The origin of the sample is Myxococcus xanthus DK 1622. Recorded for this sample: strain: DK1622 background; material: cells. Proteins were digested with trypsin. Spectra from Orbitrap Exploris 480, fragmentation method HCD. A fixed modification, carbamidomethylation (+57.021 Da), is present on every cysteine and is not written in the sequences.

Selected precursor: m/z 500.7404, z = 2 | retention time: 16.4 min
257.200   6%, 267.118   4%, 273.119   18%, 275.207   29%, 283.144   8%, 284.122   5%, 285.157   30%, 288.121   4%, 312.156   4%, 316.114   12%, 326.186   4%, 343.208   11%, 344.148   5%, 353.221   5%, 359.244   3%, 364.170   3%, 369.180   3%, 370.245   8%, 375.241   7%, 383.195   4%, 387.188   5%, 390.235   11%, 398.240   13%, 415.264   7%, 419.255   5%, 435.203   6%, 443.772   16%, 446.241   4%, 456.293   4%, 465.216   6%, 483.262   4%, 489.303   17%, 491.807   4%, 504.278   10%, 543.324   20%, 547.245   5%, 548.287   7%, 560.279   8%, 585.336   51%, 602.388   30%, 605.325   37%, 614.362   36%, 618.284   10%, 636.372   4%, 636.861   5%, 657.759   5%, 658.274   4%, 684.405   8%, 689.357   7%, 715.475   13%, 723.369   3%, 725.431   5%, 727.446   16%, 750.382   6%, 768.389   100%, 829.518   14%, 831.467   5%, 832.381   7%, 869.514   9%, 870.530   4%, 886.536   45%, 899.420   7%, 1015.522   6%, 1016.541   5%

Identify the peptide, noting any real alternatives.
TMYTESLR
Confidence: high, 99%
Alternative assignments: none found

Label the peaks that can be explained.
504.278 y4 | 605.325 y5 | 750.382 y6-H2O | 768.389 y6
Probable co-eluting peptide: IGNLLVDKK/2 at m/z 500.31, with 275.207 y2 | 285.157 b3 | 390.235 y3 | 398.240 b4 | 489.303 y4 | 602.388 y5 | 715.475 y6 | 829.518 y7 | 886.536 y8